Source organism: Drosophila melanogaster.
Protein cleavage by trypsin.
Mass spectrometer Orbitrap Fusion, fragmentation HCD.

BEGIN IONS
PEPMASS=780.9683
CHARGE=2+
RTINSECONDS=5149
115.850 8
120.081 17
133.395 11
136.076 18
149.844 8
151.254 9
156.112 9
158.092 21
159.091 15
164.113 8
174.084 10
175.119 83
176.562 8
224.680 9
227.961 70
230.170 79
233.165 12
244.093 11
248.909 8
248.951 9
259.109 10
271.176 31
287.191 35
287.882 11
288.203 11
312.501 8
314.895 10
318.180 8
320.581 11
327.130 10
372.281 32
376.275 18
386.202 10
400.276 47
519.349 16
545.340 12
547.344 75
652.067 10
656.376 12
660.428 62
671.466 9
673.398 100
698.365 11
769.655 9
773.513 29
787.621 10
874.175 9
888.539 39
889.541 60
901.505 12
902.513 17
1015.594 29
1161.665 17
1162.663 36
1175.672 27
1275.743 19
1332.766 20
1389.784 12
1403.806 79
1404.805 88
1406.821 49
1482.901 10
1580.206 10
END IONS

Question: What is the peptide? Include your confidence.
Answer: {"[TMT6plex]-GLFIIDQTGVLR": "secure"}

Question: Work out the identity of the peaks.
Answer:
- y6, 673.398
- y1, 175.119
- intact tag, 230.170
- b3, 547.344
- b4, 660.428
- b2, 400.276
- b6, 888.539
- b1, 287.191
- a2, 372.281
- y2-NH3, 271.176
- b5, 773.513
- y1-NH3, 158.092
- y10, 1161.665
- imm. F, 120.081
- a3, 519.349
- y6-NH3, 656.376
- y5, 545.340
- y8, 901.505
- y2, 288.203
- int DQ, 244.093
- y7-NH3^2+, 386.202

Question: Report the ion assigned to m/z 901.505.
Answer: m/z 901.505 corresponds to y8, i.e. the last 8 residues (IDQTGVLR), charge 1+.

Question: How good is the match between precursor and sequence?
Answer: m/z (calc) = 780.9692; error = -1.1 ppm.

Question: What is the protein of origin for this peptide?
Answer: thioredoxin-dependent peroxiredoxin (Prx4, Q9V3Q4), residues 172 to 183.

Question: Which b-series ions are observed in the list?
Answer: b1, b2, b3, b4, b5 and b6.